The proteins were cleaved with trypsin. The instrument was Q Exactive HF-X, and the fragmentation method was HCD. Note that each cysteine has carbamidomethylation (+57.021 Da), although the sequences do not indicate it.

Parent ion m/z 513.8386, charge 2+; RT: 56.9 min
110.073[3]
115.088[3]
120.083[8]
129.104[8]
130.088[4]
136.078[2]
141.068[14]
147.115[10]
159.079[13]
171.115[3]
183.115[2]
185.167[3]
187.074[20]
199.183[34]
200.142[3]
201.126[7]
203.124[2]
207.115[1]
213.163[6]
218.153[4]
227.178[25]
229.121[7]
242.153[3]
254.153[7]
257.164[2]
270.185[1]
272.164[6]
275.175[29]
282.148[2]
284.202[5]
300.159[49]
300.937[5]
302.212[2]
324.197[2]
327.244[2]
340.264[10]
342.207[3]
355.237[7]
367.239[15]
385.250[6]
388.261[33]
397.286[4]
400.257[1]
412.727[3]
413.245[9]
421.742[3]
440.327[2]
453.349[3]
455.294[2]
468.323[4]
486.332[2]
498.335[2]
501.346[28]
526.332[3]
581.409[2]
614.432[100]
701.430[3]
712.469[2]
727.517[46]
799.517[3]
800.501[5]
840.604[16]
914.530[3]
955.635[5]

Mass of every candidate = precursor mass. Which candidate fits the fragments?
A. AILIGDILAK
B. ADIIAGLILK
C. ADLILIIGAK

C fits best.

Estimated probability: 0.99
Labelled peaks:
  129.104 y1-H2O
  130.088 y1-NH3
  147.115 y1
  159.079 a2
  171.115 internal-IG
  187.074 b2
  199.183 internal-LI-CO
  200.142 y2-H2O
  201.126 y2-NH3
  218.153 y2
  227.178 internal-LI
  229.121 internal-DL
  242.153 internal-IGA
  257.164 y3-H2O
  272.164 a3
  275.175 y3
  282.148 b3-H2O
  284.202 internal-IIG
  300.159 b3
  340.264 internal-LIL
  342.207 internal-DLI
  355.237 internal-IIGA
  385.250 a4
  388.261 y4
  397.286 internal-LIIG
  413.245 b4
  453.349 internal-LILI
  455.294 internal-DLIL
  498.335 a5
  501.346 y5
  526.332 b5
  614.432 y6
  727.517 y7
  840.604 y8
  955.635 y9